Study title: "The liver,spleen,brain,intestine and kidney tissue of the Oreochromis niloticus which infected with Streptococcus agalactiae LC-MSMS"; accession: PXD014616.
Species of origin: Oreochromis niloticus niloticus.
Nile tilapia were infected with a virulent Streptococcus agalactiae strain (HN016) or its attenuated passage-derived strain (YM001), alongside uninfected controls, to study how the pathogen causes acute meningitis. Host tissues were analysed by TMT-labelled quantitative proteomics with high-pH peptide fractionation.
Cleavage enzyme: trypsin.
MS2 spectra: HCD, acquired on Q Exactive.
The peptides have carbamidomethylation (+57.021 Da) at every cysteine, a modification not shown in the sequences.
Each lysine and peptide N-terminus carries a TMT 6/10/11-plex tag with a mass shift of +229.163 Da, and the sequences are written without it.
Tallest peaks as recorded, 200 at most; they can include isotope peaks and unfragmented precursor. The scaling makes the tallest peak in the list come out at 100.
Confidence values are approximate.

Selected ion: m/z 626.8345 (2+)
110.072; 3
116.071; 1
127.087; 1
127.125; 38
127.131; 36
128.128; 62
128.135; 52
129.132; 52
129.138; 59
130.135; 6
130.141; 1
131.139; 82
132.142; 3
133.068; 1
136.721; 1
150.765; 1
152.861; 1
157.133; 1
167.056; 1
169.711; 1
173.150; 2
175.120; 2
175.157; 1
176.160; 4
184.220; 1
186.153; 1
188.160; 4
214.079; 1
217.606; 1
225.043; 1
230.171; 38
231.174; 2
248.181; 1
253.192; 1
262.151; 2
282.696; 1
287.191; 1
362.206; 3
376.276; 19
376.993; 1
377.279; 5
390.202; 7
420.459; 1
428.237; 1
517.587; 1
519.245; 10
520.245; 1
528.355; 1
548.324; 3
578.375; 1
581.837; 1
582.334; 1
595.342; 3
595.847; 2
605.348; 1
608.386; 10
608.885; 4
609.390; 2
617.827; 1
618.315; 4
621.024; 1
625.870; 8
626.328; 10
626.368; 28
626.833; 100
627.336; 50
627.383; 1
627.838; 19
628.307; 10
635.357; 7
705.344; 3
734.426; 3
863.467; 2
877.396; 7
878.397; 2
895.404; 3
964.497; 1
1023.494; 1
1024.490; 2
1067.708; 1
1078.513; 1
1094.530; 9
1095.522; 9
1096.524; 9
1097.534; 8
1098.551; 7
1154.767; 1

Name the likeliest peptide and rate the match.
CEVSGDK (very strong, 98%)

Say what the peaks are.
reporter ion at 127.125; reporter ion at 127.131; reporter ion at 128.128; reporter ion at 128.135; reporter ion at 129.132; reporter ion at 129.138; reporter ion at 130.135; reporter ion at 130.141; reporter ion at 131.139; reporter ion isotope at 132.142; whole tag at 230.171; whole tag isotope at 231.174; a1 at 362.206; y1 at 376.276; y1 isotope at 377.279; b1 at 390.202; b2 at 519.245; b2 isotope at 520.245; y3 at 548.324; p-H2O++ at 617.827; b3 at 618.315; p++ at 626.833; p++ isotope at 627.336; p++ 2nd isotope at 627.838; y4 at 635.357; b4 at 705.344; y5 at 734.426; y6 at 863.467; b6 at 877.396; b6 isotope at 878.397

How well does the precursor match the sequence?
Calc. m/z 626.8340, error +0.8 ppm.

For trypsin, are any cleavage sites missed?
It has none.